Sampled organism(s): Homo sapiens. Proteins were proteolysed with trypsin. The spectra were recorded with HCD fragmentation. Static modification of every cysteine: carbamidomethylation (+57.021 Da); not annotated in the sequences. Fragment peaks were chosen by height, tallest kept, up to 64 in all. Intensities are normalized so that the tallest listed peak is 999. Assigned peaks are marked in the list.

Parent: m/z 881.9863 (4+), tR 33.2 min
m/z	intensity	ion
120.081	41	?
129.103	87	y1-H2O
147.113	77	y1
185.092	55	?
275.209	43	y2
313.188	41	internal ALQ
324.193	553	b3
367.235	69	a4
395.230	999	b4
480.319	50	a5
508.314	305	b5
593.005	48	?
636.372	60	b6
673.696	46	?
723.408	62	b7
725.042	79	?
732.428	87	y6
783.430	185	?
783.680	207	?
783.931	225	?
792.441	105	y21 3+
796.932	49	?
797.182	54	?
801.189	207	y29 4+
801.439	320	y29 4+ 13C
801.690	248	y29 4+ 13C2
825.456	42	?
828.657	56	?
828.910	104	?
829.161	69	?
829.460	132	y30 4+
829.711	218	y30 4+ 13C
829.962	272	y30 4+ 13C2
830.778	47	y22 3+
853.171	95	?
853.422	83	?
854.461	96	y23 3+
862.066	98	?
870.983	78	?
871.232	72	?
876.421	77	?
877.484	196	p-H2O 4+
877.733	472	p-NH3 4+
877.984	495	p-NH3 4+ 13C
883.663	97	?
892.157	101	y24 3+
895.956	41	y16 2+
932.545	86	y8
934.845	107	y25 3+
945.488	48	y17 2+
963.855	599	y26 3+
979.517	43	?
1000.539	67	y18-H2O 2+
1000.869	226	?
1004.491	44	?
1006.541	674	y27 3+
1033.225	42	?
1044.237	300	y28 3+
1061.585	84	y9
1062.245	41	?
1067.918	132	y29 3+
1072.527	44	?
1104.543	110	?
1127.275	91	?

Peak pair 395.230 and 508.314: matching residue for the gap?
The difference is 113.084, which corresponds to leucine or isoleucine (L/I), residue mass 113.084.

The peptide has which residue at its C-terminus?
K, lysine.

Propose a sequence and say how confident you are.
(pyro)-QVLALQSQLADTKKKVDDDLGTIESLEEAKKK
How sure: very strong, 99%